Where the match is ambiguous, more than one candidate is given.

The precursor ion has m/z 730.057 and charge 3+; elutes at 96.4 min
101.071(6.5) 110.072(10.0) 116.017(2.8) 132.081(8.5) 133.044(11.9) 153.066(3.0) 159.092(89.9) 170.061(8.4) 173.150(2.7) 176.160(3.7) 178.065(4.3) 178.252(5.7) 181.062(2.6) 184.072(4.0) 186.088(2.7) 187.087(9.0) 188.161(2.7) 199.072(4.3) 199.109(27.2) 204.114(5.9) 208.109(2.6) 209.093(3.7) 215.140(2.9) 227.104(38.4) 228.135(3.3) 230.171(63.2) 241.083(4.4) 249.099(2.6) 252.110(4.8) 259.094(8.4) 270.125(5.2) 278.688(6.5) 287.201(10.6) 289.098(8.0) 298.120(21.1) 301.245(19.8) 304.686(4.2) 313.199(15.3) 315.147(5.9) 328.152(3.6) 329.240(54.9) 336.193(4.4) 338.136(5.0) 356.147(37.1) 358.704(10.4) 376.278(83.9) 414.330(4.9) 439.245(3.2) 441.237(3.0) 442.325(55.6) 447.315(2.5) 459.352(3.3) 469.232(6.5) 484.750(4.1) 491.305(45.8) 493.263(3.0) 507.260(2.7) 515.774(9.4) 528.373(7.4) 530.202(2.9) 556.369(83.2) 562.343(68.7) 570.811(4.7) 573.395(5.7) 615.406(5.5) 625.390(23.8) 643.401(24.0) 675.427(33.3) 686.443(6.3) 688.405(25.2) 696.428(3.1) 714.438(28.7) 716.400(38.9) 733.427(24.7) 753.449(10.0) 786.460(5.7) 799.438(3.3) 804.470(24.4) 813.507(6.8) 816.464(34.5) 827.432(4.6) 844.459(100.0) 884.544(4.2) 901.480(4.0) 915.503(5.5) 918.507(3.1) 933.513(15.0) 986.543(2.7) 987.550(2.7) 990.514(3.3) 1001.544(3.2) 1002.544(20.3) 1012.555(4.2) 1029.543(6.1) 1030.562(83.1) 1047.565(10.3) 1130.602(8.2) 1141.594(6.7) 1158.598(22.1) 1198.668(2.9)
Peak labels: 101.071 imm Q, 133.044 imm C(cam), 159.092 imm W, 199.109 int(PE-CO), 209.093 int(PE-H2O), 227.104 int(PE), 228.135 int(LN), 230.171 whole tag, 241.083 int(EE-H2O), 259.094 int(EE), 289.098 int(C(+57.02)Q), 301.245 a1, 315.147 int(QW), 329.240 b1, 338.136 int(PEE-H2O), 356.147 int(PEE), 376.278 y1, 414.330 a2, 442.325 b2, 469.232 int(PEEL), 491.305 y2, 528.373 a3, 556.369 b3, 562.343 y3, 570.811 y8-H2O++, 675.427 y4, 688.405 a4, 716.400 b4, 786.460 y5-H2O, 804.470 y5, 816.464 a5, 827.432 b5-NH3, 844.459 b5, 915.503 y6-H2O, 933.513 y6, 1012.555 y7-H2O, 1030.562 y7, 1130.602 a7, 1141.594 y8-NH3, 1158.598 b7
Candidate sequences:
1. (+229.16)-VLNC(+57.02)QWQPEELADK(+229.16) (99%)
PTMs: a TMT 6/10/11-plex tag on the N-terminus, carbamidomethylation on C4 and a TMT 6/10/11-plex tag on K14 | Calculated monoisotopic mass: 2187.1400 Da | Cleavages seen: 12 of 13 | Cleavage: one end was not made by the enzyme | Order taken from the database: W6-Q7

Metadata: Species sampled: Desulfitobacterium hafniense DCB-2. Sample conditions: strain: DCB-2; material: cells; extract: OFF-Gel peptide fraction; fraction: 01. Digested with trypsin. The fragmentation method was HCD, and the measurements were made on Orbitrap Fusion Lumos.